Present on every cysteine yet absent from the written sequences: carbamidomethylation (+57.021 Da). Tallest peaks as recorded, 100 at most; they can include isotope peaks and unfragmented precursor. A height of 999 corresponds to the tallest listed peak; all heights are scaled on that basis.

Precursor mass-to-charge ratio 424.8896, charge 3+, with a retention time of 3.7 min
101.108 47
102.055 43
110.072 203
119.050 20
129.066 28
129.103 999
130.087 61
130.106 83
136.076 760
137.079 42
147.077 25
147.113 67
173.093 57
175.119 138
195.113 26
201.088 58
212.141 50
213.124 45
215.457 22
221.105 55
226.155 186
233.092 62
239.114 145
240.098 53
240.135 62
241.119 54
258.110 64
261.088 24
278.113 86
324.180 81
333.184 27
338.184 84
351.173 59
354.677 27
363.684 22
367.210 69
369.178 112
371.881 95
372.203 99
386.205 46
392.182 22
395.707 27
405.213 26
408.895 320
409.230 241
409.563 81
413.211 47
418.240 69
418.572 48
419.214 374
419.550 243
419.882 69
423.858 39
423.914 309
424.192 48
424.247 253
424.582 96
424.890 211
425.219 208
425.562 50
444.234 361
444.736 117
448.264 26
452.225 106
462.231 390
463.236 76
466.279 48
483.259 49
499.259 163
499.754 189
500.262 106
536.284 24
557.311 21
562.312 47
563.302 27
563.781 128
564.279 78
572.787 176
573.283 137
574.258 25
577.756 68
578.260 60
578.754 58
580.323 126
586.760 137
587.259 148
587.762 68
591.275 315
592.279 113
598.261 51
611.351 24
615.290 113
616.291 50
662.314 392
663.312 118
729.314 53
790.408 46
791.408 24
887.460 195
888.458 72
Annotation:
m/z 175.119: y1 +R
m/z 405.213: y3 +TE
m/z 462.231: y4 +G
m/z 591.275: y5 +E
m/z 662.314: y6 +A
m/z 790.408: y7 +K
m/z 395.707: y7++
m/z 887.460: y8 +P
m/z 444.234: y8++
m/z 572.787: y10++ +EQ
m/z 386.205: b3 +KEQ
m/z 483.259: b4 +P
m/z 611.351: b5 +K
m/z 499.259: y9-H2O++
m/z 499.754: y9-NH3++
m/z 563.781: y10-H2O++
m/z 240.135: b2-H2O
m/z 241.119: b2-NH3
m/z 369.178: b3-NH3
m/z 333.184: b6-NH3++
m/z 101.108: a1
m/z 419.214: precursor-NH3+++
m/z 424.890: precursor+++
m/z 240.098: internal AEG-H2O
m/z 258.110: internal AEG
m/z 102.055: E immonium
m/z 419.550: precursor-NH3+++ iso1
m/z 419.882: precursor-NH3+++ iso2
m/z 444.736: y8++ iso1
m/z 463.236: y4 iso1
m/z 564.279: y10-H2O++ iso1
m/z 573.283: y10++ iso1
m/z 592.279: y5 iso1
m/z 663.312: y6 iso1
m/z 791.408: y7 iso1
m/z 888.458: y8 iso1
Candidate: KEQPKAEGTER
Probability: 99%
Lower-ranked matches: -
Calculated mass: 1271.6470 Da
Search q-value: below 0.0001
Protein: SHSP domain-containing protein (100118132, A0A7M7G6A0)
Residues: 171-181

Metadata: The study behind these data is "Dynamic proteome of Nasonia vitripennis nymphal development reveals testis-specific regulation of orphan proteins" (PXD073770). Sample source (organism): Nasonia vitripennis. Protease used: trypsin. Instrument | Q Exactive HF.